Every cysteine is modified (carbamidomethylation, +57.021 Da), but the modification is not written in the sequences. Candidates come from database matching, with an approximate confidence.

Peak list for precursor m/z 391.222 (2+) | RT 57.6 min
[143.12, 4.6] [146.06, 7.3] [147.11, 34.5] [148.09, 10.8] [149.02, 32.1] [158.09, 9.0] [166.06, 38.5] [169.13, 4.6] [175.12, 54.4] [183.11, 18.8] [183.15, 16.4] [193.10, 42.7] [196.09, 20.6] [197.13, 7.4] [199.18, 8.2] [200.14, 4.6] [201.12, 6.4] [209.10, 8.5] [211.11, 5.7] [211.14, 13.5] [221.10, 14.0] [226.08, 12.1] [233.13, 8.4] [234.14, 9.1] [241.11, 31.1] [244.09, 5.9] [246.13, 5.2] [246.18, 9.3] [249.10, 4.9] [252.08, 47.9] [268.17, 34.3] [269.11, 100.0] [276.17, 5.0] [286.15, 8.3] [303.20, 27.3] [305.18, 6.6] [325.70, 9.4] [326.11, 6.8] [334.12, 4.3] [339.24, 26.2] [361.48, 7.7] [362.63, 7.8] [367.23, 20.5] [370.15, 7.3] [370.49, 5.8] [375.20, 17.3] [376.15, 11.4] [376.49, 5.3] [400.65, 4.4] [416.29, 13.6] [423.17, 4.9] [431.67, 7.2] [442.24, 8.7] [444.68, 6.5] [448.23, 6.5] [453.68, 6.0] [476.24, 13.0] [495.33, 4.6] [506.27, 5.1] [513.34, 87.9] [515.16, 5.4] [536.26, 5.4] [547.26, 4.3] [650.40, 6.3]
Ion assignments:
y1: 147.11
y2: 246.18
y3: 303.20
y4: 416.29
y5: 513.34
y6: 650.40
y6^2+: 325.70
b2: 269.11
b5: 536.26
a2: 241.11
internal-PLG: 268.17
internal-PLGV: 367.23
Rank 1: MHPLGVK
ID confidence: 99%
Not ruled out: none found
Modifications: none
Molecular formula: C35H60N10O8S
Calculated mass: 780.4316 Da
Explained intensity: 38%
Bond coverage: 6 of 6
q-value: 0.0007
Protein's organism: Rattus norvegicus
Measured neutral mass: 780.429 Da
Stretches of unproven order: none

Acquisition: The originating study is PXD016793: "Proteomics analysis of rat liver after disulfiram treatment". The biological material was derived from Rattus norvegicus. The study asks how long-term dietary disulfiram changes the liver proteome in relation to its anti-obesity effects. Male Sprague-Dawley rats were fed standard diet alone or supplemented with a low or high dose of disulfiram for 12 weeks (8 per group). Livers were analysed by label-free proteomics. Recorded for this sample: strain: Sprague-Dawley; material: liver; treatment: none (standard diet alone); dose: 0 mg/kg body weight; medium: standard diet; time: 12 weeks. Proteins were subjected to digestion with trypsin. Setup: Q Exactive, HCD.